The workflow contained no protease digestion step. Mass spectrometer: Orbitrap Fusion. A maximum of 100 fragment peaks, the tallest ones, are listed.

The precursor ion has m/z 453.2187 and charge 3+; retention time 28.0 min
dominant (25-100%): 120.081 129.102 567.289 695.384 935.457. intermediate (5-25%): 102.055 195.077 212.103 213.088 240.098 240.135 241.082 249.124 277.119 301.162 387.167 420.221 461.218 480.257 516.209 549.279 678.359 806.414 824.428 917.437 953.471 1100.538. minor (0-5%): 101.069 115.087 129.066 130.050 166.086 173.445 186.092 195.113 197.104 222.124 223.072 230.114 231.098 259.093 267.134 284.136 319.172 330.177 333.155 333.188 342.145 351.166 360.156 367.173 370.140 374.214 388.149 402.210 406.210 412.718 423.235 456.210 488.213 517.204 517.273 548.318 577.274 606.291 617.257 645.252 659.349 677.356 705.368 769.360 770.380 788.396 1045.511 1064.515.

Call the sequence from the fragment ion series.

The 3+ precursor at m/z 453.2187 corresponds to a neutral mass of 1356.634 Da.

Starting from water plus a proton (19.018), the y series reads from the C-terminus:
y1 166.086: +147.068 = F
y2 267.134: +101.048 = T
y3 423.235: +156.101 = R
y4 480.257: +57.022 = G
y5 567.289: +87.032 = S
y6 695.384: +128.095 = K
y7 824.428: +129.044 = E
y8 953.471: +129.043 = E
y9 1100.538: +147.067 = F
Step from the last y ion to MH+: 257.10 = a gap, perhaps A + W, or E + Q

From these steps alone: [257.10]FEEKSGRTF.

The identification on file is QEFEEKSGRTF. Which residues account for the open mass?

Gap 257.10 -> QE (257.101)
Total: 1356.631 Da calculated, 1356.634 Da from the precursor.

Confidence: very strong
Interpreted peaks: y5 at 567.289, immonium F at 120.081, y6 at 695.384, y8-H2O at 935.457, y4 at 480.257, y7 at 824.428, y7-H2O at 806.414, b2-H2O at 240.098, y2-H2O at 249.124, y8 at 953.471, b4-H2O at 516.209, immonium E at 102.055, EF internal at 277.119, b3-H2O at 387.167, y5-H2O at 549.279, y9 at 1100.538, y6-NH3 at 678.359, b2-NH3 at 241.082, SGR internal at 301.162, b5-H2O at 645.252, y2 at 267.134, y1 at 166.086, a2 at 230.114, b3-NH3 at 388.149, EE-CO internal at 231.098, a1 at 101.069, SGRT internal at 402.210, y3-NH3 at 406.210, y10-H2O^2 at 606.291, y7^2 at 412.718, EE internal at 259.093, y3 at 423.235